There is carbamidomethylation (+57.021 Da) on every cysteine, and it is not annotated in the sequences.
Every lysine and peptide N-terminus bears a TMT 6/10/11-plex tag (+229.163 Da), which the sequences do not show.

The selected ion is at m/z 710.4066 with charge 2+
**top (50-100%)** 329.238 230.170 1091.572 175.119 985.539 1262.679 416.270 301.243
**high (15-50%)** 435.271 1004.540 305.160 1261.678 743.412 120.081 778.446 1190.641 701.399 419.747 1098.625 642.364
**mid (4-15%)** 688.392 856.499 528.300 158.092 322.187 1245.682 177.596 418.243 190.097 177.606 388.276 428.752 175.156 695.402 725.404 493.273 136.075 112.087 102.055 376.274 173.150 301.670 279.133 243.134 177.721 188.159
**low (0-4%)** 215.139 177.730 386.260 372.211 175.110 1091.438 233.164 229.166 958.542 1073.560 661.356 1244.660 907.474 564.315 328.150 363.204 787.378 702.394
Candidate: VSPETIEIFR (almost certain)
Precursor error: +1.0 ppm | Explained intensity: 75% | Backbone bonds with an ion: 8 of 9 | Observed mass: 1418.799 Da
Ions assigned: b1+ = 329.238; cleaved tag = 230.170; y9+ = 1091.572; y1+ = 175.119; b7+ = 985.539; b2+ = 416.270; a1+ = 301.243; y3+ = 435.271; y8+ = 1004.540; y2-NH3+ = 305.160; b5+ = 743.412; imm F = 120.081; y6+ = 778.446; precursor-H2O++ = 701.399; b8+ = 1098.625; b4+ = 642.364; b6+ = 856.499; y1-NH3+ = 158.092; y2+ = 322.187; b9+ = 1245.682; y3-NH3+ = 418.243; a2+ = 388.276; b5-H2O+ = 725.404; imm R-NH3 = 112.087; imm E = 102.055; int. IE = 243.134; int. TI = 215.139; y9-H2O+ = 1073.560; y4+ = 564.315; int. PET = 328.150

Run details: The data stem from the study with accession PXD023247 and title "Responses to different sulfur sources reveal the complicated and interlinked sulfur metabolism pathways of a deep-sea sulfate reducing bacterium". Sample from Oceanidesulfovibrio marinus. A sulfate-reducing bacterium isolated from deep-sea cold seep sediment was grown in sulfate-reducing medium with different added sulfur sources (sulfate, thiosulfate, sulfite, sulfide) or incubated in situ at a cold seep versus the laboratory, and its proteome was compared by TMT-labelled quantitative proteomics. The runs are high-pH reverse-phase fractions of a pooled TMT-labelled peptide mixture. Conditions of this sample: run type: fraction series; strain: CS1; material: cells. The peptides result from digestion with trypsin. The mass spectrometer used was Q Exactive Plus, with HCD as the fragmentation method.